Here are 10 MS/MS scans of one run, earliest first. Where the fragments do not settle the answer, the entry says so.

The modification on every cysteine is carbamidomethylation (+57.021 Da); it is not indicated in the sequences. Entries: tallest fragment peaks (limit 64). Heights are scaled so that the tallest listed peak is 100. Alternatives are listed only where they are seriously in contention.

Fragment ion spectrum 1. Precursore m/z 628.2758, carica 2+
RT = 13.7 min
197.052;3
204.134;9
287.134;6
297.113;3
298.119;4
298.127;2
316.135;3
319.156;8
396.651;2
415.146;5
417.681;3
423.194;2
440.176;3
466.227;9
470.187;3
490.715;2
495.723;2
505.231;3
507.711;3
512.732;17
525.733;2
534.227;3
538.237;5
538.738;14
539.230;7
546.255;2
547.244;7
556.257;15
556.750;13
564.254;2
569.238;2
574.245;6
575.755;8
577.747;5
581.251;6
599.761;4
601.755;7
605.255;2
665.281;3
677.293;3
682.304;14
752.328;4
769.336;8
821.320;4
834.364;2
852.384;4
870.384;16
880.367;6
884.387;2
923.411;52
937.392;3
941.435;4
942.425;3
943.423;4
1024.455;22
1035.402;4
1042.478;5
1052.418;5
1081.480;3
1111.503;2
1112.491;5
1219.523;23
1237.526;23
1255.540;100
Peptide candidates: no confident match
Measured neutral mass: 1254.537 Da

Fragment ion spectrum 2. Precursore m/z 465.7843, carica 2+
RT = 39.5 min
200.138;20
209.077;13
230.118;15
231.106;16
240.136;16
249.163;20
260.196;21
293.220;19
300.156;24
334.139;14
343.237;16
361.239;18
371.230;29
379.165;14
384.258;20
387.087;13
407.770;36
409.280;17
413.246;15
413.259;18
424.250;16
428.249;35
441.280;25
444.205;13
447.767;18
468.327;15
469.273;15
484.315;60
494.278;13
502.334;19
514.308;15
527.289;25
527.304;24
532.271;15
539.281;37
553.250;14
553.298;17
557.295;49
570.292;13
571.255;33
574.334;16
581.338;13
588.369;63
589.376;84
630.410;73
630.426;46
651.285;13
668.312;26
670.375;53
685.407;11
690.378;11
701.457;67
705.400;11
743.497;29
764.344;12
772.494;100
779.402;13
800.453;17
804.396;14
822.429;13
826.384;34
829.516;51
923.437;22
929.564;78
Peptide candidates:
* TGAINIITK (prob. 99%)
Molecular formula: C41H75N11O13
Precursor error: -0.6 ppm
Measured neutral mass: 929.554 Da
Annotated peaks:
230.12  b3
343.24  y3-H2O
361.24  y3
553.30  b6-NH3
588.37  y5
701.46  y6
772.49  y7
829.52  y8

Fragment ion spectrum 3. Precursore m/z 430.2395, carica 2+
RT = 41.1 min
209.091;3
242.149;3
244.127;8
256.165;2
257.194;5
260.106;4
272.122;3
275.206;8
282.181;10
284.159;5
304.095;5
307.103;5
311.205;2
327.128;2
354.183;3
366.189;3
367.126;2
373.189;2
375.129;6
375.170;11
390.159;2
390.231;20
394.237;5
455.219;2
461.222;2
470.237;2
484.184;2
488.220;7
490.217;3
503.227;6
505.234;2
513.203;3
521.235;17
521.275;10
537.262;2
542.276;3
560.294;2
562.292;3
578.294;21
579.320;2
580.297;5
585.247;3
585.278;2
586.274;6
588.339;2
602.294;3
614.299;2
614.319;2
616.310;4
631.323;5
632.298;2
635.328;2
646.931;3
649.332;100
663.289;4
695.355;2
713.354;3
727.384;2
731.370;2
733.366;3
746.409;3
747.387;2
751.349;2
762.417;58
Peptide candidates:
* PLAGMDKK (prob. 99%)
Molecular formula: C37H66N10O11S
Precursor error: +1.3 ppm
Measured neutral mass: 858.464 Da
Annotated peaks:
242.15  internal-LAG
244.13  internal-DK
257.19  y2-H2O
260.11  internal-AGM
275.21  y2
282.18  b3
304.10  internal-GMD
373.19  internal-LAGM
375.13  internal-AGMD
375.17  internal-MDK
390.23  y3
470.24  b5
521.28  y4
560.29  y5-H2O
578.29  y5
585.28  b6
631.32  y6-H2O
632.30  y6-NH3
649.33  y6
695.36  b7-H2O
713.35  b7
762.42  y7

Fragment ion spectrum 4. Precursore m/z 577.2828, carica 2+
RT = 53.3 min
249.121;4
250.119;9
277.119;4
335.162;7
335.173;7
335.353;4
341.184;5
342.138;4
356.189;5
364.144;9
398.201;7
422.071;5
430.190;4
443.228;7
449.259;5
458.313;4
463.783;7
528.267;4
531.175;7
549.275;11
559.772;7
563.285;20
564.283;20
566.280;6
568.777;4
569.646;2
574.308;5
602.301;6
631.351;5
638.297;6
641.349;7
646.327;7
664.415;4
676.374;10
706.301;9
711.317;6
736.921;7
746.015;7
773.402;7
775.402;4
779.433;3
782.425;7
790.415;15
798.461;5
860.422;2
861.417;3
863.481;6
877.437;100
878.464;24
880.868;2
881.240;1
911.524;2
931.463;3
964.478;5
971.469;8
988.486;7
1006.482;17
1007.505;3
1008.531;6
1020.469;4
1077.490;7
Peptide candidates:
* FESNLDLGMK (prob. 99%)
Molecular formula: C50H80N12O17S
Precursor error: +2.2 ppm
Measured neutral mass: 1152.551 Da
Annotated peaks:
249.12  a2
277.12  b2
335.17  y3
364.14  b3
430.19  internal-SNLD
563.29  y5
568.78  p-NH3 2+
676.37  y6
706.30  b6
790.42  y7
860.42  y8-NH3
877.44  y8
988.49  y9-H2O
1006.48  y9

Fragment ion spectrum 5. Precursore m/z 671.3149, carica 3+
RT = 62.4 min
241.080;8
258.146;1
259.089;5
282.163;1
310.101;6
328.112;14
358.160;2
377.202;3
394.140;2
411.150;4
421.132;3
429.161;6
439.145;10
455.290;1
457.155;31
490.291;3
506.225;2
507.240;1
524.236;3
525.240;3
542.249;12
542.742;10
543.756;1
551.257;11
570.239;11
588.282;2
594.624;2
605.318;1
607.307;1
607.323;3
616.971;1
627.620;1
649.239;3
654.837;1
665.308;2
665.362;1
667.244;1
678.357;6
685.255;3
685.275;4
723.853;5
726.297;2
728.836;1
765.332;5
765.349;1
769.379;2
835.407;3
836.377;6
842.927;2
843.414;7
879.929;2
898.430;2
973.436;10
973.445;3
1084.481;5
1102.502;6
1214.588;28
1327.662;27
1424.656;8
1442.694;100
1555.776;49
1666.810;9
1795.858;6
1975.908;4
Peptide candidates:
* ESE(-h2o)EIDLIQHACDITEK (prob. 70%)
* ESEE(-h2o)IDLIQHACDITEK (prob. 10%)
* ES(-h2o)EEIDLIQHACDITEK (prob. 5%)
Measured neutral mass: 2010.923 Da
Annotated peaks, taking the likeliest candidate:
258.15  y2-H2O
310.10  b3-H2O
328.11  b3
358.16  internal-EID
377.20  y3
429.16  a4
439.15  b4-H2O
455.29  internal-IDLI
457.16  b4
490.29  y4
542.25  y9-H2O 2+
542.74  y9-NH3 2+
551.26  y9 2+
570.24  b5
588.28  y5-NH3
605.32  y5
665.31  p-H2O 3+
667.24  b6-H2O
685.28  b6
765.35  y6
769.38  y13-H2O 2+
836.38  y7
842.93  y14 2+
898.43  y15 2+
973.45  y8
1084.48  y9-NH3
1214.59  y10
1327.66  y11
1424.66  y12-H2O
1442.69  y12
1555.78  y13
1666.81  y14-H2O
1795.86  y15

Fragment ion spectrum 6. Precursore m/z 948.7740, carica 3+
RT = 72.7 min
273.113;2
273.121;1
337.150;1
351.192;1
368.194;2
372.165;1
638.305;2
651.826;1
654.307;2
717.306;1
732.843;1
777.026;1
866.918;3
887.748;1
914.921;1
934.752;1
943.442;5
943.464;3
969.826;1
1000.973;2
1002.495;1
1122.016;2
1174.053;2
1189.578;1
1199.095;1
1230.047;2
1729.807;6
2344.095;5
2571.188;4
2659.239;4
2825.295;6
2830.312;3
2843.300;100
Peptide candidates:
* GQSIDTNQN(deam)GVPDELESYLDKTYEK (prob. 75%)
* GQSIDTN(deam)QNGVPDELESYLDKTYEK (prob. 10%)
Measured neutral mass: 2843.300 Da
Annotated peaks, taking the likeliest candidate:
273.12  b3
368.19  b4-H2O
638.31  y10 2+
943.46  y16 2+
1000.97  y17 2+
1122.02  y19 2+
1230.05  y21 2+
1729.81  y14
2344.10  y20
2659.24  y23

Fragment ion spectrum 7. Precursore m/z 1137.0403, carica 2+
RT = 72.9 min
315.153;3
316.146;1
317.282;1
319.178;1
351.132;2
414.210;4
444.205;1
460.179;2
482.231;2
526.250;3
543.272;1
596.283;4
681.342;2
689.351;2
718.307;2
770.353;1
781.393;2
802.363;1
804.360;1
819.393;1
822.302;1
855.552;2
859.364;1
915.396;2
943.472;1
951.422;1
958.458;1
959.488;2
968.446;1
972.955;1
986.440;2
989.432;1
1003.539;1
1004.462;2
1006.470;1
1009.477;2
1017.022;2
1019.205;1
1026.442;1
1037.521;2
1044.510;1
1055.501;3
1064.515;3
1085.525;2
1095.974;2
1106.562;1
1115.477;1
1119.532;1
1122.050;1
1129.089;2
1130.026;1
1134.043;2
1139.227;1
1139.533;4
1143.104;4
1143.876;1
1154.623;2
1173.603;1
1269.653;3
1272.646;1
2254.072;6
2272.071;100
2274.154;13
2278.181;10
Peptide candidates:
* QWVQFEN(deam)APQTYLANYSGR (prob. 70%)
* QWVQFENAPQTYLANYSGR via the M+1 peak (prob. 10%)
* QWVQ(deam)FENAPQTYLANYSGR (prob. 5%)
Measured neutral mass: 2272.066 Da
Annotated peaks, taking the likeliest candidate:
315.15  b2
319.18  y3
414.21  b3
482.23  y4
596.28  y5
689.35  b5
915.40  b7-H2O
943.47  y8
986.44  b8-H2O
1004.46  b8
1044.51  y9
1064.52  y18-NH3 2+
1269.65  y11

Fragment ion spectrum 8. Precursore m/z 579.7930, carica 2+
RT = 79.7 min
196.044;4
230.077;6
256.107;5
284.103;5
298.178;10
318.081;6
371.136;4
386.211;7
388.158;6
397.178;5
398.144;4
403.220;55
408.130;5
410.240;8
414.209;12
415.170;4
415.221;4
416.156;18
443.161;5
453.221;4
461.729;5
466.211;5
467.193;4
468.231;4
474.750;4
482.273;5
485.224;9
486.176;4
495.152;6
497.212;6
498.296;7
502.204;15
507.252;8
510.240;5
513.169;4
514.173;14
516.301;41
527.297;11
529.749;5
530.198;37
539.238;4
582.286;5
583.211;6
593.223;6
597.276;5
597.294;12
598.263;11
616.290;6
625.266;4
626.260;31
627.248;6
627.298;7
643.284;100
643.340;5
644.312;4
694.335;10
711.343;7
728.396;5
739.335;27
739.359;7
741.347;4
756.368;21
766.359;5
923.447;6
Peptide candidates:
* DNWNILPSLS (prob. 99%)
Molecular formula: C52H79N13O17
Precursor error: -0.2 ppm
Measured neutral mass: 1157.571 Da
Annotated peaks:
230.08  b2
298.18  internal-LPS
388.16  a3
398.14  b3-H2O
403.22  y4
415.17  internal-NWN
416.16  b3
498.30  y5-H2O
502.20  a4
513.17  b4-NH3
516.30  y5
527.30  internal-WNIL
530.20  b4
626.26  b5-NH3
643.28  b5
739.34  b6-NH3
756.37  b6

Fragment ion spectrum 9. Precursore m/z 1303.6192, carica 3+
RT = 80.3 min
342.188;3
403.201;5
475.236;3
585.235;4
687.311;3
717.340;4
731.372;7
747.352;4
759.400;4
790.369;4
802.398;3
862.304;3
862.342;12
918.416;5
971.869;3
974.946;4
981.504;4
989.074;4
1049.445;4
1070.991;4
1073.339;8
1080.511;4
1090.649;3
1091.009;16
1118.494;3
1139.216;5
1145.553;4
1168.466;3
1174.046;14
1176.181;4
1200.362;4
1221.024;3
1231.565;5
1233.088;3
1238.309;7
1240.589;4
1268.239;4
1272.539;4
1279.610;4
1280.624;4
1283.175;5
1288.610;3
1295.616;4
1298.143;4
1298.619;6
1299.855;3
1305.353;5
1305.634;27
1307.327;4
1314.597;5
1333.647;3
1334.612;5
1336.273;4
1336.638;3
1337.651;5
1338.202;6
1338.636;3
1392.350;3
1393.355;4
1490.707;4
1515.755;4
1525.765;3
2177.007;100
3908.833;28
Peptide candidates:
* GNSSVSN(deam)SQPLYVIDGIPMLNSGSGQPNDTFGSLAGGNR (prob. 40%)
* GN(deam)SSVSNSQPLYVIDGIPMLNSGSGQPNDTFGSLAGGNR (prob. 30%)
* GNSSVSNSQ(deam)PLYVIDGIPMLNSGSGQPNDTFGSLAGGNR (prob. 20%)
Measured neutral mass: 3907.836 Da
Annotated peaks, taking the likeliest candidate:
403.20  y4
717.34  y14 2+
731.37  y8
862.34  b9
918.42  y19 2+
974.95  y20 2+
1080.51  y22-NH3 2+
1145.55  y23 2+
1174.05  y24 2+
1231.57  y25 2+
1279.61  y26-NH3 2+
1288.61  y13-NH3
1305.63  y13
1334.61  b13
1337.65  y27 2+
1490.71  y15
1515.76  y30-NH3 2+
2177.01  y22
3908.83  p

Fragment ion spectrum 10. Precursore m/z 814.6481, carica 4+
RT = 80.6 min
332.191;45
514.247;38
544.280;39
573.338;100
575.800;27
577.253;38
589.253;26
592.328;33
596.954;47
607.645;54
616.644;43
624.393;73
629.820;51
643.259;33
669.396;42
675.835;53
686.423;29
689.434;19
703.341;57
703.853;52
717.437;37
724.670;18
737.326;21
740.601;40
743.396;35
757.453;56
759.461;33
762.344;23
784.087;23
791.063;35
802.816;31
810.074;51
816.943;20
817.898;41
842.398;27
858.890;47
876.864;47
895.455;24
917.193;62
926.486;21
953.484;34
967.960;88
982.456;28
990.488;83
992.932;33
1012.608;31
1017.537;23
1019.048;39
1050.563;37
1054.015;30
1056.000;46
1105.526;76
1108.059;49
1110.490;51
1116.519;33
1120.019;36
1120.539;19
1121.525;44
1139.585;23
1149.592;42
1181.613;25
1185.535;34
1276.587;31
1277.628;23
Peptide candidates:
* FLLIHGSGDDNVHVQNTMQ(deam)MMEALIQANK (prob. 60%)
* FLLIHGSGDDNVHVQN(deam)TMQMMEALIQANK (prob. 10%)
* FLLIHGSGDDNVHVQNTMQMMEALIQANK via the M+1 peak (prob. 5%)
Measured neutral mass: 3254.563 Da
Annotated peaks, taking the likeliest candidate:
332.19  y3
573.34  y5
616.64  b17 3+
624.39  b5
669.40  y6-NH3
686.42  y6
703.34  b13 2+
757.45  y7
1017.54  y9
1120.02  b20 2+
1185.54  b21 2+
1276.59  b23-H2O 2+
1277.63  y11

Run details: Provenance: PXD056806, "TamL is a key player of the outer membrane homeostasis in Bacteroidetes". The analysed material came from Flavobacterium johnsoniae. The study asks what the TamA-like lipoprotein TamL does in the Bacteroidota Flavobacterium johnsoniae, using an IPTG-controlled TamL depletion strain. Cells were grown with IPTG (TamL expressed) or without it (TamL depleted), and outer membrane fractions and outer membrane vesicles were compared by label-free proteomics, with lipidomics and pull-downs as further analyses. Experimental condition: medium: CYE medium. Enzyme: trypsin. The instrument used was timsTOF Pro.